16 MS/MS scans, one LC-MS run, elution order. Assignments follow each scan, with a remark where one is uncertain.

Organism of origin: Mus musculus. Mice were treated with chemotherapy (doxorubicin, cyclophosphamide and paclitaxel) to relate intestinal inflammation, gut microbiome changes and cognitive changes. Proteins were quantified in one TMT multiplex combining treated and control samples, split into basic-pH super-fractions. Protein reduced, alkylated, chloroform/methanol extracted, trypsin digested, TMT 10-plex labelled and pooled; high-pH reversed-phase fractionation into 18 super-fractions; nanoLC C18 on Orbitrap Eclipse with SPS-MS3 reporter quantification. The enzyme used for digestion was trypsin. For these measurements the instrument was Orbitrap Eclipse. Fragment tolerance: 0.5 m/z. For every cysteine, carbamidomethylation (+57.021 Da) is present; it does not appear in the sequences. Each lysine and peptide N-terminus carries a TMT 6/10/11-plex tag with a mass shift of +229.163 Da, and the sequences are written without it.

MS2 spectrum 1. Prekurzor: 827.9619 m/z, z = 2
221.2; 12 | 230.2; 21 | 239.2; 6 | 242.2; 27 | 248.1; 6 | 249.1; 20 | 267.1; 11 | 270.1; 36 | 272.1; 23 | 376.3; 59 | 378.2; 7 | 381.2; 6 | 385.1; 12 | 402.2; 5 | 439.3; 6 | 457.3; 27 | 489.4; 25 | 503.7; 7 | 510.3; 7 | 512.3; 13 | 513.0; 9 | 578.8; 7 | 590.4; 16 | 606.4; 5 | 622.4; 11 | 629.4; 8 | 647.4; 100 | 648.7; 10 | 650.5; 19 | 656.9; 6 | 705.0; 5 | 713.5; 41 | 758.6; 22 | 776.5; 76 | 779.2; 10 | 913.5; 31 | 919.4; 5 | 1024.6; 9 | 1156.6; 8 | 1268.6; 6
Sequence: DFRGASSLSEK 90%
Theoretical neutral mass: 1653.9092 Da; Precursor mass error: +0.0 ppm; Source protein: Centrosomal protein of 128 kDa (Cep128, Q8BI22); Observed mass: 1653.909 Da
Labelled peaks: 376.3 (y(1)), 648.7 (b(3)), 758.6 (b(5)-H2O), 776.5 (b(5))

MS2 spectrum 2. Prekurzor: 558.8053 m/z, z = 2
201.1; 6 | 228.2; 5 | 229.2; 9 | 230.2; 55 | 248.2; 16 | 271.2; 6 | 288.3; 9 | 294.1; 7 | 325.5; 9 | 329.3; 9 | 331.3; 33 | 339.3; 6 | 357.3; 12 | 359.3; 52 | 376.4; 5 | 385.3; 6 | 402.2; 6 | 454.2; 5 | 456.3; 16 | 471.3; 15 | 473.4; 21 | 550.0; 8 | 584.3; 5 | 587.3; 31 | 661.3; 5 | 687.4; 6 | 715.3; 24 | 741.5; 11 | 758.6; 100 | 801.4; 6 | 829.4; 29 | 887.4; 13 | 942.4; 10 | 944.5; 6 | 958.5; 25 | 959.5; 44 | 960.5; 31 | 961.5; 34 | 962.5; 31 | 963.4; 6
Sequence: EPMQNLR 99%
Theoretical neutral mass: 1115.5960 Da; Precursor mass error: +0.0 ppm; Source protein: Guanylyl cyclase C (Gucy2c, Q3UWA6); Observed mass: 1115.596 Da
Labelled peaks: 271.2 (y(2)-NH3), 288.3 (y(2)), 331.3 (a(1)), 359.3 (b(1)), 385.3 (y(3)-NH3), 402.2 (y(3)), 456.3 (b(2)), 550.0 (parent-H2O²⁺), 587.3 (b(3)), 661.3 (y(5)), 687.4 (a(4)), 715.3 (b(4)), 741.5 (y(6)-NH3), 758.6 (y(6)), 801.4 (a(5)), 829.4 (b(5)), 942.4 (b(6))

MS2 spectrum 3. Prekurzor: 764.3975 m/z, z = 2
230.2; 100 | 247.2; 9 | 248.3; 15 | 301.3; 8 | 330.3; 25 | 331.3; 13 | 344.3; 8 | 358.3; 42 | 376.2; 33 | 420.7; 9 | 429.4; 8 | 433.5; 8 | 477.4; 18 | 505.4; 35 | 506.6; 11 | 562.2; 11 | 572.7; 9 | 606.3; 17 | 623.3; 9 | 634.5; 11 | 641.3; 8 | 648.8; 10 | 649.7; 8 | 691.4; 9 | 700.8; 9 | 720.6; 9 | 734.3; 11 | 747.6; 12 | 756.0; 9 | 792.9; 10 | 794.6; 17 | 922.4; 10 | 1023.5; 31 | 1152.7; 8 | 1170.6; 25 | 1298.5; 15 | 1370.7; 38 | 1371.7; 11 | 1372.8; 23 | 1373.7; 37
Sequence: QFTQCEEK 99%
Theoretical neutral mass: 1526.7805 Da; Precursor mass error: -0.0 ppm; Observed mass: 1526.780 Da
Labelled peaks: 330.3 (a(1)), 358.3 (b(1)), 376.2 (y(1)), 477.4 (a(2)), 505.4 (y(2) or b(2)), 606.3 (b(3)), 634.5 (y(3)), 734.3 (b(4)), 794.6 (y(4)), 922.4 (y(5)), 1023.5 (y(6)), 1152.7 (b(7) or y(7)-H2O), 1170.6 (y(7))

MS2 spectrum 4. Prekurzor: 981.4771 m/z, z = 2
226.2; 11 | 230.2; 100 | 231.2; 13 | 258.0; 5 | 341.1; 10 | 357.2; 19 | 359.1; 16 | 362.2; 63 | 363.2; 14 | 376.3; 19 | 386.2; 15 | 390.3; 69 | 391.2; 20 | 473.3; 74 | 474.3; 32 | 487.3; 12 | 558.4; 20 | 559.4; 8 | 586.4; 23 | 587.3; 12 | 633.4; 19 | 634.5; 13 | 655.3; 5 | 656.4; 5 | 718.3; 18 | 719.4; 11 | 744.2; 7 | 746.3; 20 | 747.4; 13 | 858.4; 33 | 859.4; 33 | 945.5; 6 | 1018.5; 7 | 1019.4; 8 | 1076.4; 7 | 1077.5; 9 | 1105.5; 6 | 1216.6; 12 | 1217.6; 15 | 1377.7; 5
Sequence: CPVCPTCPQCPK 99%
Theoretical neutral mass: 1960.9397 Da; Precursor mass error: -0.0 ppm; Observed mass: 1960.940 Da
Labelled peaks: 362.2 (a(1)), 376.3 (y(1)), 390.3 (b(1)), 391.2 (b(1) M+1), 473.3 (y(2)), 474.3 (y(2) M+1), 487.3 (b(2)), 558.4 (a(3)), 586.4 (b(3)), 633.4 (y(3)), 718.3 (a(4)), 746.3 (b(4)), 747.4 (b(4) M+1), 858.4 (y(5)), 1018.5 (y(6)), 1076.4 (a(7)), 1216.6 (y(8))

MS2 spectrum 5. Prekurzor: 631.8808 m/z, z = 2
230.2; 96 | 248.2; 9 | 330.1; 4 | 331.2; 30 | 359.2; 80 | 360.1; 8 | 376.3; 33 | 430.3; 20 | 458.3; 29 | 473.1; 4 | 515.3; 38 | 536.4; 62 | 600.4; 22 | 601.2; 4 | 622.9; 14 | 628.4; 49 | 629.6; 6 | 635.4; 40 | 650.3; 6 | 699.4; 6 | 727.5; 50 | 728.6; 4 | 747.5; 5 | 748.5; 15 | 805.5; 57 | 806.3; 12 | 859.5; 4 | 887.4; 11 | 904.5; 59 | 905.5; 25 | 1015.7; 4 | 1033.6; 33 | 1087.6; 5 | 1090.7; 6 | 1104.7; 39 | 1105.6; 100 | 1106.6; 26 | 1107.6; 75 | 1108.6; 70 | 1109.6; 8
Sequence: EVGLVCK 99%
Theoretical neutral mass: 1261.7470 Da; Precursor mass error: +0.0 ppm; Source protein: Mucin-2 (Muc2, Q80Z19); Observed mass: 1261.747 Da
Labelled peaks: 331.2 (a(1)), 359.2 (b(1)), 360.1 (b(1) M+1), 376.3 (y(1)), 430.3 (a(2)), 458.3 (b(2)), 515.3 (b(3)), 536.4 (y(2)), 600.4 (a(4)), 622.9 (parent-H2O²⁺), 628.4 (b(4)), 629.6 (b(4) M+1), 635.4 (y(3)), 699.4 (a(5)), 727.5 (b(5)), 728.6 (b(5) M+1), 748.5 (y(4)), 805.5 (y(5)), 806.3 (y(5) M+1), 859.5 (a(6)), 887.4 (b(6)), 904.5 (y(6)), 905.5 (y(6) M+1)

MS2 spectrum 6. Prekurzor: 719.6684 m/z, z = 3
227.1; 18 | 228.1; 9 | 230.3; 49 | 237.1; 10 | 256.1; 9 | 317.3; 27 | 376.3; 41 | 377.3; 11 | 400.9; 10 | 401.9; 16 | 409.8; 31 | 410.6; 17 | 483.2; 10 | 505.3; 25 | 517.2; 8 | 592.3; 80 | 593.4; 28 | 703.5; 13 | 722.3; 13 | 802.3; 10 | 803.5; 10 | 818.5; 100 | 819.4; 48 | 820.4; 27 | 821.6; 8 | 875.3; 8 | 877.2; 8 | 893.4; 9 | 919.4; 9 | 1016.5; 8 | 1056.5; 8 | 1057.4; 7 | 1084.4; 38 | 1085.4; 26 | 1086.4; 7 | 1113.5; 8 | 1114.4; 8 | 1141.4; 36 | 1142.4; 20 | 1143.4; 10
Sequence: LSSDEGEMDGADESEK 90%
Theoretical neutral mass: 2155.9833 Da; Precursor mass error: +0.0 ppm; Source protein: Ataxin 7-like 1 (Atxn7l1, F7C0E4); Observed mass: 2155.983 Da
Labelled peaks: 376.3 (y(1)), 377.3 (y(1) M+1), 409.8 (b(6)²⁺), 505.3 (y(2)), 517.2 (b(3)), 592.3 (y(3)), 593.4 (y(3) M+1), 703.5 (y(4)-H2O), 818.5 (b(6)), 819.4 (b(6) M+1), 919.4 (a(7))

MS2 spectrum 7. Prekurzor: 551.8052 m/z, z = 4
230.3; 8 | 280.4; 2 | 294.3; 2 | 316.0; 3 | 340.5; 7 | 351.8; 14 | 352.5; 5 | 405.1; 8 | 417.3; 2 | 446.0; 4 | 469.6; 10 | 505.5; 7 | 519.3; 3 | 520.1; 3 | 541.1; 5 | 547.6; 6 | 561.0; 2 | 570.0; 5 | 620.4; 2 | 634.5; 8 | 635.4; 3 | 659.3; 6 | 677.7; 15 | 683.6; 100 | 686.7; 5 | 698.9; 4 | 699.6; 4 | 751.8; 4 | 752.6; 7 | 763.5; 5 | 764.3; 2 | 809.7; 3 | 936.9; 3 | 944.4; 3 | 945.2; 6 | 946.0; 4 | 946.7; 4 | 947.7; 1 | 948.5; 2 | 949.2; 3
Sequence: KDMGFTEEEFKR 99%
Theoretical neutral mass: 2203.1916 Da; Precursor mass error: +0.1 ppm; Source protein: Adenosine deaminase (Ada, P03958); Observed mass: 2203.192 Da
Labelled peaks: 351.8 (b(2)²⁺), 469.6 (y(5)²⁺), 519.3 (b(5)²⁺), 570.0 (b(6)²⁺), 634.5 (b(7)²⁺), 698.9 (b(8)²⁺), 751.8 (y(10)²⁺), 763.5 (b(9)²⁺), 809.7 (y(11)²⁺)

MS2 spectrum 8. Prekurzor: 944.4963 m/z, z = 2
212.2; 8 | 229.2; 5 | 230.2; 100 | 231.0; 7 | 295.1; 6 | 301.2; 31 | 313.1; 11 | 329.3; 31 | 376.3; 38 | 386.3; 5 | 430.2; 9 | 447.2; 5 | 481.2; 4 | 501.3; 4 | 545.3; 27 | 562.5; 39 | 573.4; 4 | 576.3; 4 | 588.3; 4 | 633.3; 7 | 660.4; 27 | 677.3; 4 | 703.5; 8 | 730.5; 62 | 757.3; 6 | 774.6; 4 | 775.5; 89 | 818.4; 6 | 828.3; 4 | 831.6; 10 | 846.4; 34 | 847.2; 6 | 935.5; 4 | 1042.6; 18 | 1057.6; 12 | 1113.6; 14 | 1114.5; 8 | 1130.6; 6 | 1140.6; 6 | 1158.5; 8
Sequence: VTDDDAPNTPAWK 99%
Theoretical neutral mass: 1886.9780 Da; Precursor mass error: +0.0 ppm; Source protein: Cadherin-1 (Cdh1, P09803); Observed mass: 1886.978 Da
Labelled peaks: 301.2 (a(1)), 329.3 (b(1)), 376.3 (y(1)), 430.2 (b(2)), 545.3 (b(3)), 562.5 (y(2)), 633.3 (y(3)), 660.4 (b(4)), 730.5 (y(4)), 757.3 (b(5)-H2O), 775.5 (b(5)), 818.4 (a(6)), 828.3 (b(6)-H2O), 831.6 (y(5)), 846.4 (b(6)), 935.5 (parent-H2O²⁺), 1042.6 (y(7)), 1057.6 (b(8)), 1113.6 (y(8)), 1114.5 (y(8) M+1), 1130.6 (a(9)), 1140.6 (b(9)-H2O), 1158.5 (b(9))

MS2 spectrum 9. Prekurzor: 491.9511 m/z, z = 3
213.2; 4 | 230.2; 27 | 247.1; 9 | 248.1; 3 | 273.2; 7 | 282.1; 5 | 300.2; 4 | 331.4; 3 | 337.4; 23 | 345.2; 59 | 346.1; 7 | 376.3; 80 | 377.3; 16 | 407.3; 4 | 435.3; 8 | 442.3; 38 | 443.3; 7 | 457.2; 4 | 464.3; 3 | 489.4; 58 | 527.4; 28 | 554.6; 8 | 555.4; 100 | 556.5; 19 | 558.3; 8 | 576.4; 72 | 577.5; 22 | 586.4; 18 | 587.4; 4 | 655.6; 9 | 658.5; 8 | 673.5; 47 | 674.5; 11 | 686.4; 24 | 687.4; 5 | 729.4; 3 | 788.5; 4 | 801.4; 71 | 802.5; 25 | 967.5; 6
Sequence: DPLMDPSLK 99%
Theoretical neutral mass: 1472.8314 Da; Precursor mass error: +0.0 ppm; Observed mass: 1472.831 Da
Labelled peaks: 337.4 (y(4)²⁺), 345.2 (b(1)), 376.3 (y(1)), 377.3 (y(1) M+1), 442.3 (b(2)), 443.3 (b(2) M+1), 489.4 (y(2)), 527.4 (a(3)), 555.4 (b(3)), 556.5 (b(3) M+1), 558.3 (y(3)-H2O), 576.4 (y(3)), 577.5 (y(3) M+1), 673.5 (y(4)), 674.5 (y(4) M+1), 686.4 (b(4)), 687.4 (b(4) M+1), 788.5 (y(5)), 801.4 (b(5)), 802.5 (b(5) M+1), 967.5 (b(7)-H2O)

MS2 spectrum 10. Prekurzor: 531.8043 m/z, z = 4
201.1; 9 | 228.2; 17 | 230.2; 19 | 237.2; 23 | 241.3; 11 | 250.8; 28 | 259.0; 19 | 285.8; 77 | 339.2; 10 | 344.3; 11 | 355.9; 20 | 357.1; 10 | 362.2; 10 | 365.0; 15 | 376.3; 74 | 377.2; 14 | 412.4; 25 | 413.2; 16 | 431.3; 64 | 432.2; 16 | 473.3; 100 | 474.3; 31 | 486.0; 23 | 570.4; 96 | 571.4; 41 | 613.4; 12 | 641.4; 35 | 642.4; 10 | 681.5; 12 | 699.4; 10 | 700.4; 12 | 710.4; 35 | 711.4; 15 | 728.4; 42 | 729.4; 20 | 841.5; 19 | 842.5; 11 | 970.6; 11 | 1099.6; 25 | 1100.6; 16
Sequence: NSPLSIEEVQVEPPK 99%
Theoretical neutral mass: 2123.1880 Da; Precursor mass error: +0.1 ppm; Source protein: Alcohol dehydrogenase 6A (class V) (Adh6a, E9Q5Z6); Observed mass: 2123.188 Da
Labelled peaks: 237.2 (y(2)²⁺), 285.8 (y(3)²⁺), 344.3 (b(1)), 365.0 (b(5)²⁺), 376.3 (y(1)), 377.2 (y(1) M+1), 431.3 (b(2)), 432.2 (b(2) M+1), 473.3 (y(2)), 474.3 (y(2) M+1), 486.0 (b(7)²⁺), 570.4 (y(3)), 571.4 (y(3) M+1), 613.4 (a(4)), 641.4 (b(4)), 681.5 (y(4)-H2O), 699.4 (y(4) or y(10)²⁺), 700.4 (a(5)), 710.4 (b(5)-H2O), 728.4 (b(5)), 729.4 (b(5) M+1), 841.5 (b(6)), 842.5 (b(6) M+1), 970.6 (b(7)), 1099.6 (b(8)), 1100.6 (b(8) M+1)

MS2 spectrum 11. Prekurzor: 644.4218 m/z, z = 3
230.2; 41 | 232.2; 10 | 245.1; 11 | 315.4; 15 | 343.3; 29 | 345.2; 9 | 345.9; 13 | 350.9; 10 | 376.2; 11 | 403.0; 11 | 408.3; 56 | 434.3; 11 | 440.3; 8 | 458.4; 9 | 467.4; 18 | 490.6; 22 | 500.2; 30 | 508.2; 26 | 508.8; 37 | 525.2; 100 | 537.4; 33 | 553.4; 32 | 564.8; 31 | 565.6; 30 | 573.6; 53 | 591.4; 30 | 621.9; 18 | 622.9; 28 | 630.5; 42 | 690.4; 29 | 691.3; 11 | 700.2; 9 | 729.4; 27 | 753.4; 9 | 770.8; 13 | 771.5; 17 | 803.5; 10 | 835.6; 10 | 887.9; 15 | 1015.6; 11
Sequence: KLDLSIIVTNK 99%
Theoretical neutral mass: 1930.2435 Da; Precursor mass error: +0.0 ppm; Source protein: Desmoglein-2 (Dsg2, O55111); Observed mass: 1930.244 Da
Labelled peaks: 345.9 (y(4)²⁺), 350.9 (b(2)²⁺), 376.2 (y(1)), 408.3 (b(3)²⁺), 508.2 (b(5)²⁺), 564.8 (b(6)²⁺), 591.4 (y(3)), 621.9 (b(7)²⁺), 690.4 (y(4)), 691.3 (y(4) M+1), 803.5 (y(5)), 1015.6 (b(5))

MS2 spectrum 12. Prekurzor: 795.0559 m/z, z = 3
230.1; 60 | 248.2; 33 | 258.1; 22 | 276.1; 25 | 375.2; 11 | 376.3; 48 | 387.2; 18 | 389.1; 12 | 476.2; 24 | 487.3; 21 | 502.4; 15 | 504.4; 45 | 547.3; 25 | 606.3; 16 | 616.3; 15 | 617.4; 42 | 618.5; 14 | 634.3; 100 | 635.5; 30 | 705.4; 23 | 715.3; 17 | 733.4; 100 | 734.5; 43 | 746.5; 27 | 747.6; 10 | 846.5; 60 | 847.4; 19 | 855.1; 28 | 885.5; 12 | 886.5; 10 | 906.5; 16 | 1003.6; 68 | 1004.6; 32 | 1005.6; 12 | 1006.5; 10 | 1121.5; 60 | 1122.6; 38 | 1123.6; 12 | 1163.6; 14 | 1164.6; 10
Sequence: MDASVICDVCPCELQK 99%
Theoretical neutral mass: 2382.1457 Da; Precursor mass error: +0.1 ppm; Source protein: Integrin beta-4 (Itgb4, A2A863); Observed mass: 2382.146 Da
Labelled peaks: 376.3 (y(1)), 476.2 (b(2)), 487.3 (y(2)-NH3), 502.4 (y(6)²⁺), 504.4 (y(2)), 547.3 (b(3)), 606.3 (a(4)), 616.3 (b(4)-H2O), 617.4 (y(3)), 618.5 (y(3) M+1), 634.3 (b(4)), 635.5 (b(4) M+1), 705.4 (a(5)), 733.4 (b(5)), 734.5 (b(5) M+1), 746.5 (y(4)), 747.6 (y(4) M+1), 846.5 (b(6)), 847.4 (b(6) M+1), 906.5 (y(5)), 1003.6 (y(6)), 1121.5 (b(8)), 1122.6 (b(8) M+1), 1163.6 (y(7)), 1164.6 (y(7) M+1)

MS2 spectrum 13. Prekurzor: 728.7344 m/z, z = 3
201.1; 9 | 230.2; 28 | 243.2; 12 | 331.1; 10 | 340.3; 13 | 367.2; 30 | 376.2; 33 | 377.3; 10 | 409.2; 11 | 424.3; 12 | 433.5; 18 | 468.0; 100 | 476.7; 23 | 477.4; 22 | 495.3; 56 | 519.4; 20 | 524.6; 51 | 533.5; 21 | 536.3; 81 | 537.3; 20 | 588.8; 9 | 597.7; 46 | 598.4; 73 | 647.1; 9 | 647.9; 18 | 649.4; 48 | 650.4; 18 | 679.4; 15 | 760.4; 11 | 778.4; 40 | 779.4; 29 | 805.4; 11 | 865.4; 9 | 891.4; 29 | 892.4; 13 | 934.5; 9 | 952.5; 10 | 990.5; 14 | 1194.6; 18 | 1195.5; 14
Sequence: HQPSWSLEVLELCK 99%
Theoretical neutral mass: 2183.1815 Da; Precursor mass error: -0.0 ppm; Source protein: Adenosine deaminase (Ada, P03958); Observed mass: 2183.181 Da
Labelled peaks: 340.3 (b(4)²⁺), 367.2 (b(1)), 376.2 (y(1)), 377.3 (y(1) M+1), 433.5 (b(5)²⁺), 476.7 (b(6)²⁺), 495.3 (b(2)), 533.5 (b(7)²⁺), 536.3 (y(2)), 537.3 (y(2) M+1), 588.8 (b(8)-H2O²⁺), 597.7 (b(8)²⁺), 647.1 (b(9)²⁺), 649.4 (y(3)), 650.4 (y(3) M+1), 679.4 (b(4)), 760.4 (y(4)-H2O), 778.4 (y(4)), 865.4 (b(5)), 891.4 (y(5)), 892.4 (y(5) M+1), 934.5 (b(6)-H2O), 952.5 (b(6)), 990.5 (y(6)), 1194.6 (b(8)), 1195.5 (b(8) M+1)

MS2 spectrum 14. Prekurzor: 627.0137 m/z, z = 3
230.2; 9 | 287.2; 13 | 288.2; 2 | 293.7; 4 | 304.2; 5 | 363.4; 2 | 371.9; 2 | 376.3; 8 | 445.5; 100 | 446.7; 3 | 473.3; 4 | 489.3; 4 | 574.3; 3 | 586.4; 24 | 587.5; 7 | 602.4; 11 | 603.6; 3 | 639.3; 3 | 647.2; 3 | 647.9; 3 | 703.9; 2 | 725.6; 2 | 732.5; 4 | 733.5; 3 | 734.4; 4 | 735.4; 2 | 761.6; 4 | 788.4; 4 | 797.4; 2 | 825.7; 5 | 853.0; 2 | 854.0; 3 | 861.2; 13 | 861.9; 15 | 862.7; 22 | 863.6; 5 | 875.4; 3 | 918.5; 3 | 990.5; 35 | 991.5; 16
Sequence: GWEWSDFRPLK 99%
Theoretical neutral mass: 1878.0194 Da; Precursor mass error: -0.1 ppm; Source protein: Lymphocyte antigen 75 (Ly75, Q60767); Observed mass: 1878.019 Da
Labelled peaks: 287.2 (b(1)), 293.7 (y(3)²⁺), 376.3 (y(1)), 445.5 (y(5)²⁺), 473.3 (b(2)), 489.3 (y(2)), 574.3 (a(3)), 586.4 (y(3)), 587.5 (y(3) M+1), 602.4 (b(3)), 603.6 (b(3) M+1), 639.3 (y(8)²⁺), 647.2 (b(8)²⁺), 703.9 (y(9)²⁺), 788.4 (b(4)), 875.4 (b(5)), 990.5 (b(6)), 991.5 (b(6) M+1)

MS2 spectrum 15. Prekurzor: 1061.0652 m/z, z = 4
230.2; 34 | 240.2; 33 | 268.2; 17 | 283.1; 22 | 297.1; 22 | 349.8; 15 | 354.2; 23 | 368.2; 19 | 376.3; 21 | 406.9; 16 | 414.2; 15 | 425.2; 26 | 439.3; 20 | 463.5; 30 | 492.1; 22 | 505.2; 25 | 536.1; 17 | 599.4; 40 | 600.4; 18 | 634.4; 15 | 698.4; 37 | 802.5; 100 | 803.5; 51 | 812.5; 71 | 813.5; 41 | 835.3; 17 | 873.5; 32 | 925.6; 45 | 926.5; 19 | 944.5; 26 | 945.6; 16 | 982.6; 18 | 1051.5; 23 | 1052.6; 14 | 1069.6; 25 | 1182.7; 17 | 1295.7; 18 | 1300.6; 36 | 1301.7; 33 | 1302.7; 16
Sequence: M(+15.99)LLPLLGACAVIGPFQGPEWEPVRGLLSQDQSCK 60%; else other 40%
Observed mass: 4240.232 Da
Labelled peaks: 376.3 (y(1)), 536.1 (y(2)), 1295.7 (y(20)²⁺)

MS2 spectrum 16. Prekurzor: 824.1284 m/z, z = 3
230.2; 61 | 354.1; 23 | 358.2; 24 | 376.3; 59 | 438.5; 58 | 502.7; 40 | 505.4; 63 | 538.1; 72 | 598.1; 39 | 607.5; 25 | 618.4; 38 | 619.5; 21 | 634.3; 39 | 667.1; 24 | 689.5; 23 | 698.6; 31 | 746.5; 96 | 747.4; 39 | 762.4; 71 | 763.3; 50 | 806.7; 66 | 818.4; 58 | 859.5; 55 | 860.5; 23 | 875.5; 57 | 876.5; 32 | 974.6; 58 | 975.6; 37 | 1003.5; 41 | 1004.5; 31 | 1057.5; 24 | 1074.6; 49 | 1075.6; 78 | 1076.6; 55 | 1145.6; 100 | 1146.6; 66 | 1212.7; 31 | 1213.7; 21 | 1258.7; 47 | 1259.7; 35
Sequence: QFEQLQAAIHTDLGALEK 99%
Theoretical neutral mass: 2469.3633 Da; Precursor mass error: +0.0 ppm; Observed mass: 2469.363 Da
Labelled peaks: 358.2 (b(1)), 376.3 (y(1)), 505.4 (y(2) or b(2)), 618.4 (y(3)), 634.3 (b(3)), 689.5 (y(4)), 698.6 (b(10)²⁺), 746.5 (y(5)), 747.4 (y(5) M+1), 762.4 (b(4)), 806.7 (b(12)²⁺), 818.4 (parent-H2O³⁺), 859.5 (y(6)), 860.5 (y(6) M+1), 875.5 (b(5)), 876.5 (b(5) M+1), 974.6 (y(7)), 975.6 (y(7) M+1), 1003.5 (b(6)), 1004.5 (b(6) M+1), 1057.5 (y(17)²⁺ or b(7)-NH3), 1074.6 (b(7)), 1075.6 (y(8)), 1076.6 (y(8) M+1), 1145.6 (b(8)), 1146.6 (b(8) M+1), 1212.7 (y(9)), 1213.7 (y(9) M+1), 1258.7 (b(9)), 1259.7 (b(9) M+1)